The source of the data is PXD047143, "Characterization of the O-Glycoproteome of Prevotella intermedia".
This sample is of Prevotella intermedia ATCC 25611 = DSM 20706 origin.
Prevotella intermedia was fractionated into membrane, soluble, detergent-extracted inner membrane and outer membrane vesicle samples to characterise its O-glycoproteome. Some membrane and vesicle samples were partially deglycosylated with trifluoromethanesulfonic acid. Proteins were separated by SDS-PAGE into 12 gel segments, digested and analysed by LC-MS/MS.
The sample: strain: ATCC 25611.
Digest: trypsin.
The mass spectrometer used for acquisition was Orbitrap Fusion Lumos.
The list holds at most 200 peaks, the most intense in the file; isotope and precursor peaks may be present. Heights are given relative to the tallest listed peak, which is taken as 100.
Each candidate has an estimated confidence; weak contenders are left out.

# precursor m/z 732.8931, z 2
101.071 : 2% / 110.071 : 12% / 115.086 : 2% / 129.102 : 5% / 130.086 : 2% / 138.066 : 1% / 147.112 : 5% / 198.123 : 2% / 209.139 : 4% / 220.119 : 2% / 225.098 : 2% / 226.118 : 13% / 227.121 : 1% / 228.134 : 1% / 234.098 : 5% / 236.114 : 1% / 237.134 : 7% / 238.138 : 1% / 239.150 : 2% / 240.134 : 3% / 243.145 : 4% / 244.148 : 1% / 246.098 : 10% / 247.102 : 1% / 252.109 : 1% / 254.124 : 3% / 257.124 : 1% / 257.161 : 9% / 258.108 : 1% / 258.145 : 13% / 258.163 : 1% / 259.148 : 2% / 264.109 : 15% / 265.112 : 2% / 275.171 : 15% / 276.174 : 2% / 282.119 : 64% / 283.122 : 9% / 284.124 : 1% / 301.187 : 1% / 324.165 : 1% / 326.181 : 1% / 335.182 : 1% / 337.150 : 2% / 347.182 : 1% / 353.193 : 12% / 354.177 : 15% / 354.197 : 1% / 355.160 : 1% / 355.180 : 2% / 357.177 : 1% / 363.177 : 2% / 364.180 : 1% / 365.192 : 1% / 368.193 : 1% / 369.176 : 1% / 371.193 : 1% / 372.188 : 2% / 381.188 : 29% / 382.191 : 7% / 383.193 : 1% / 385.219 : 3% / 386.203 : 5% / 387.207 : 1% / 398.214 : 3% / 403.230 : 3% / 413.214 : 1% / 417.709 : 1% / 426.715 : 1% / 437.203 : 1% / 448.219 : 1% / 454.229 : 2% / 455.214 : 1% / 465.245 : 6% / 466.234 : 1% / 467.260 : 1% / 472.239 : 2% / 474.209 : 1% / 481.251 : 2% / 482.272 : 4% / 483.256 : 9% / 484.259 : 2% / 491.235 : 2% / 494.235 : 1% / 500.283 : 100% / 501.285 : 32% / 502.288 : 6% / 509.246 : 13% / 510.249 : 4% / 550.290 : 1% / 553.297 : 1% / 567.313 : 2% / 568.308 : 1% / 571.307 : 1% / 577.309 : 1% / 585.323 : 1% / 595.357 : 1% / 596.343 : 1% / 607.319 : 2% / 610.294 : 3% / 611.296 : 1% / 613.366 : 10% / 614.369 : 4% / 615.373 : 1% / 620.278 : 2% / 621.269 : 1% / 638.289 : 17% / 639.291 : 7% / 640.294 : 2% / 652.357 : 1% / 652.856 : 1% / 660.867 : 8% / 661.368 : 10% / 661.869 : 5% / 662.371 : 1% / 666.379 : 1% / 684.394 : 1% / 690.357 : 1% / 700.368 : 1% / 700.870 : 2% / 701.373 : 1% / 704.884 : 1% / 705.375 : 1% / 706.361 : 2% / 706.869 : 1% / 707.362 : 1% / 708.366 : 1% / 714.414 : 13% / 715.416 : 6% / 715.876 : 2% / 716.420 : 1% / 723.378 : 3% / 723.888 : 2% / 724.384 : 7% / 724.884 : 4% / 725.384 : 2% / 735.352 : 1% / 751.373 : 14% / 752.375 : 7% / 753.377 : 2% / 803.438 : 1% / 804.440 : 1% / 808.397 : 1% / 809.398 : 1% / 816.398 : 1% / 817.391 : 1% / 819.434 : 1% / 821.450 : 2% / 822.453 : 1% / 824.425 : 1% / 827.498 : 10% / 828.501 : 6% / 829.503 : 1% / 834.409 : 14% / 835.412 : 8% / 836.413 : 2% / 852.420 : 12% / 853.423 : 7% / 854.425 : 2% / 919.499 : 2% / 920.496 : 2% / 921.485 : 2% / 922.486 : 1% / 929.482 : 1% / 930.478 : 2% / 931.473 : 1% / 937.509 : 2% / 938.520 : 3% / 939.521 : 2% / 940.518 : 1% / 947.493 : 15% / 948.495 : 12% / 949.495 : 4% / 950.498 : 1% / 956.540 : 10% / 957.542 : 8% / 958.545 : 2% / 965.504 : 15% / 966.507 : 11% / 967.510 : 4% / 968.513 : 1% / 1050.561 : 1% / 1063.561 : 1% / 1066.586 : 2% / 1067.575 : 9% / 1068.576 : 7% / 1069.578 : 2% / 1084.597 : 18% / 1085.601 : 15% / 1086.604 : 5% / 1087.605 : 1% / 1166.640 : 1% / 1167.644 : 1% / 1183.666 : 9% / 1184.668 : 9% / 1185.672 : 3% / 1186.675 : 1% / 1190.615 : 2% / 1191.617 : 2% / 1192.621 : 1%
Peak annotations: y1 147.112, y2 275.171, y3 403.230, y4 500.283, y5 613.366, y6 714.414, y7 827.498, y8 956.540, y9 1084.597, y10 1183.666, y11^2 660.867, b3 282.119, b4 381.188, b5 509.246, b6 638.289, b7 751.373, b8 852.420, b8^2 426.715, b9 965.504, b9^2 483.256, b11 1190.615, y1-18 129.102, y1-17 130.086, y2-18 257.161, y2-17 258.145, y3-18 385.219, y3-17 386.203, y4-18 482.272, y5-17 596.343, y9-18 1066.586, y9-17 1067.575, y10-17 1166.640, y11-17^2 652.357, b3-18 264.109, b4-18 363.177, b5-18 491.235, b6-18 620.278, b8-18 834.409, b8-18^2 417.709, b9-18 947.493, a3 254.124, a4 353.193, a5 481.251, a6 610.294, a7 723.378, a8 824.425, a9 937.509, parent-18^2 723.888, parent-17^2 724.384, internal PQ-28 198.123, internal HV-28 209.139, internal SH 225.098, internal PQ 226.118, internal VQ 228.134, internal HV 237.134, internal QQ 257.124, internal QE 258.108, internal SHV 324.165, internal PQQ 354.177, internal VQE 357.177, internal HVQ 365.192, internal QEI 371.193, internal LPQQ 467.260, internal QEIT 472.239, internal HVQE 494.235, imm(Q) 101.071, imm(H) 110.071, internal PQ+i 227.121, internal HV+i 238.138, y2-18+i 258.163, y2-17+i 259.148, b3-18+i 265.112, y2+i 276.174, b3+i 283.122, b3+2i 284.124, a4+i 354.197, internal PQQ+i 355.180, b4-18+i 364.180, b4+i 382.191, b4+2i 383.193, y3-17+i 387.207, y4+i 501.285, y4+2i 502.288, b5+i 510.249, a6+i 611.296, y5+i 614.369, y5+2i 615.373, b6+i 639.291, b6+2i 640.294, y11-17^2+i 652.856, y11^2+i 661.368, y11^2+2i 661.869, y11^2+3i 662.371, y6+i 715.416, y6+2i 716.420, parent-17^2+i 724.884, parent-17^2+2i 725.384, b7+i 752.375, b7+2i 753.377, y7+i 828.501, y7+2i 829.503, b8-18+i 835.412, b8-18+2i 836.413, b8+i 853.423, b8+2i 854.425, b9-18+i 948.495, b9-18+2i 949.495, b9-18+3i 950.498, y8+i 957.542, y8+2i 958.545, b9+i 966.507, b9+2i 967.510, b9+3i 968.513, y9-17+i 1068.576, y9-17+2i 1069.578, y9+i 1085.601, y9+2i 1086.604, y9+3i 1087.605, y10-17+i 1167.644, y10+i 1184.668, y10+2i 1185.672, y10+3i 1186.675, b11+i 1191.617, b11+2i 1192.621
Ranking:
* GSHVQEITLPQQK	near certain
Modifications: none | Elemental formula: C63H105N19O21 | Mass error: -1.1 ppm | Matched intensity: 87% | Backbone bonds with an ion: 11 of 12 | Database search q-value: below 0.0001 | Observed mass: 1463.772 Da | Order not shown by the fragments: G1-S2